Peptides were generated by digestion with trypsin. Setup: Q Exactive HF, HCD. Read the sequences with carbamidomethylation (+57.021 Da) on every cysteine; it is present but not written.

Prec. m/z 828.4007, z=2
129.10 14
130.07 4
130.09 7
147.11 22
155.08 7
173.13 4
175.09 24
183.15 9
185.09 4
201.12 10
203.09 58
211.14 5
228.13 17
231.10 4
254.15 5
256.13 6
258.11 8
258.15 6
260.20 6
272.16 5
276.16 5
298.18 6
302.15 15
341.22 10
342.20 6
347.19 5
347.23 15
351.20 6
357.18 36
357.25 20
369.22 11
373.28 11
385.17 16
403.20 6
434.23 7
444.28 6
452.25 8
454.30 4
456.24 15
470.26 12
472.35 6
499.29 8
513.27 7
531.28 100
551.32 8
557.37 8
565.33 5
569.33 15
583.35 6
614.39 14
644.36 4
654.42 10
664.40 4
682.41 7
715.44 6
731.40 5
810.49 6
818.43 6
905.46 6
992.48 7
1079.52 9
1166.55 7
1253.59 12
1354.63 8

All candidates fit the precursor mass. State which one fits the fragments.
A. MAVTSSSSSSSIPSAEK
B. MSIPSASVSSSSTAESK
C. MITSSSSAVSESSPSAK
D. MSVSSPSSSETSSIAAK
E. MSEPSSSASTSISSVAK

Answer: A

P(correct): 0.99
Peak assignments:
- y1, 147.11
- y2, 276.16
- y3, 347.19
- y4, 434.23
- y5, 531.28
- y6, 644.36
- y7, 731.40
- y8, 818.43
- y9, 905.46
- y10, 992.48
- y11, 1079.52
- y12, 1166.55
- y13, 1253.59
- y14, 1354.63
- b2, 203.09
- b3, 302.15
- b4, 403.20
- y1-H2O, 129.10
- y1-NH3, 130.09
- y2-H2O, 258.15
- y5-H2O, 513.27
- a2, 175.09
- int. VT-CO, 173.13
- int. IP-CO, 183.15
- int. PS, 185.09
- int. VT, 201.12
- int. IP, 211.14
- int. AVT-H2O, 254.15
- int. PSA, 256.13
- int. AVT, 272.16
- int. SIP, 298.18
- int. IPSA, 369.22
- int. PSAE, 385.17